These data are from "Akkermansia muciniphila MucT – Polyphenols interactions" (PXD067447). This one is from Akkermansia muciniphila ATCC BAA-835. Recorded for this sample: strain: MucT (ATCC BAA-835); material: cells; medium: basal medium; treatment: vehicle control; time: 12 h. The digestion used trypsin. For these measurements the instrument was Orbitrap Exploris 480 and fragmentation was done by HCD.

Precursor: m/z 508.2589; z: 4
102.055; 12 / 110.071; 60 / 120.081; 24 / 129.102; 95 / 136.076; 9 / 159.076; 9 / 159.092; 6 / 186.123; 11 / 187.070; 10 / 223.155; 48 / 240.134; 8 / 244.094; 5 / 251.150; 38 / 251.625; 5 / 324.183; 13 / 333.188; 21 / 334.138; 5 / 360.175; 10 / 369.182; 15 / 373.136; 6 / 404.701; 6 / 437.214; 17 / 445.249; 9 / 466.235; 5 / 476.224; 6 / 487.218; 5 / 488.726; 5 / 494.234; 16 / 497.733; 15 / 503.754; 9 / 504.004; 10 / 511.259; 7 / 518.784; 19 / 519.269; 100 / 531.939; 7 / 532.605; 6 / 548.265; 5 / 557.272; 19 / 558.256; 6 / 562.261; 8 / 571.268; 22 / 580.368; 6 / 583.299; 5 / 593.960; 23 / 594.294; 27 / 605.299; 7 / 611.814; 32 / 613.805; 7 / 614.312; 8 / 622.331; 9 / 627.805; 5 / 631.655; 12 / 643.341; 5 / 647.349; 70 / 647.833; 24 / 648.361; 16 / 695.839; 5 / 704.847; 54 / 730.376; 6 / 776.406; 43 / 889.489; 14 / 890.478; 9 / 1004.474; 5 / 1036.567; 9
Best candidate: HIGEGKDAGEFLEKWTRG, probability 99%
PTMs: none; Molecular formula: C90H136N26O28; Calculated monoisotopic mass: 2029.0017 Da; Bonds covered: 14 of 17; Protein match: Tryptophan synthase alpha chain (trpA, B2ULH0); Position in protein: 245-262; Species: Akkermansia muciniphila; Observed mass: 2029.006 Da; Stretches of unproven order: G3-E4, T16-G18
Assigned peaks:
102.055,imm E
110.071,imm H
120.081,imm F
159.076,int(GE-CO)
159.092,imm W
186.123,int(GK)
187.070,int(GE)
223.155,a2+
244.094,int(GEG)
251.150,b2+
251.625,y4-NH3++
324.183,y5++
333.188,y3+
334.138,int(GEF)
360.175,b7-H2O++
369.182,b7++
373.136,int(DAGE)
404.701,b8++
437.214,b4+
445.249,y7++
476.224,b5-H2O+
488.726,b10-H2O++
494.234,b5+
497.733,b10++
503.754,precursor-H2O++++
504.004,precursor-NH3++++
518.784,y8++
519.269,y4+
531.939,y14+++
562.261,b11-H2O++
571.268,b11++
583.299,y9++
593.960,y16+++
594.294,y16+++ 13C
605.299,b6-NH3+
611.814,y10++
622.331,b6+
627.805,b12++
631.655,y17+++
695.839,y12-H2O++
704.847,y12++
776.406,y6+
889.489,y7+
1036.567,y8+